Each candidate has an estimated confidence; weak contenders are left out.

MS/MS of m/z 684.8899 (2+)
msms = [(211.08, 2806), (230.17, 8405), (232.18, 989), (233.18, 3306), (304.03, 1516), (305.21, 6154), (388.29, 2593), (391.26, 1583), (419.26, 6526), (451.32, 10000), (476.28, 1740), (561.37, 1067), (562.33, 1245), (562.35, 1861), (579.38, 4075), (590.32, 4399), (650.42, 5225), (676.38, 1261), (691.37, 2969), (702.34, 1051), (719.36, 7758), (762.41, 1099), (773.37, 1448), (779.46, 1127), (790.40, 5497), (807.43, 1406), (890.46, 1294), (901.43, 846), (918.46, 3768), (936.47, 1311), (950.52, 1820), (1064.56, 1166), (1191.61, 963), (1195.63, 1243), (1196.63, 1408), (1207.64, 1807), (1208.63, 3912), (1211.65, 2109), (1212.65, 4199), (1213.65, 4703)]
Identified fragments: 305.21 = intact tag | 391.26 = a1 | 419.26 = b1 | 451.32 = y1 | 476.28 = b2 | 561.37 = y2-H2O | 562.33 = a3 | 562.35 = y2-NH3 | 579.38 = y2 | 590.32 = b3 | 650.42 = y3 | 676.38 = parent-NH3++ | 691.37 = a4 | 702.34 = b4-NH3 | 719.36 = b4 | 762.41 = a5 | 773.37 = b5-NH3 | 779.46 = y4 | 790.40 = b5 | 890.46 = a6 | 901.43 = b6-NH3 | 918.46 = b6 | 950.52 = y6
Putative IDs: {"(+304.21)-NGNEAQK(+304.21)": 0.99}
Molecular formula: C45[13C]14H99N13[15N]4O19
Mass error: -0.1 ppm
Intensity explained: 63%
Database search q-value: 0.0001
Protein match: Isovaleryl-CoA dehydrogenase, mitochondrial (Ivd, P12007)
Protein positions: 141-147
Taxon: Rattus norvegicus
Residues the ladder does not order: none

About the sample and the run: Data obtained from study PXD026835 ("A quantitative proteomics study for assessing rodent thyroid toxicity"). The sample material stems from Rattus norvegicus. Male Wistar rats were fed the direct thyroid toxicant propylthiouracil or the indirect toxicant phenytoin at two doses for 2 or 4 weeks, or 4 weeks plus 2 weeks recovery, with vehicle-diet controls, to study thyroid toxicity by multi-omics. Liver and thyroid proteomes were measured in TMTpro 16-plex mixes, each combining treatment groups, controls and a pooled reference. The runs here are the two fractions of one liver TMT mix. Experimental condition: strain: Wistar (RjHan:WI), male; material: liver; fraction: 2. Protein digestion was performed with trypsin. Instrument and fragmentation method: Q Exactive HF, HCD.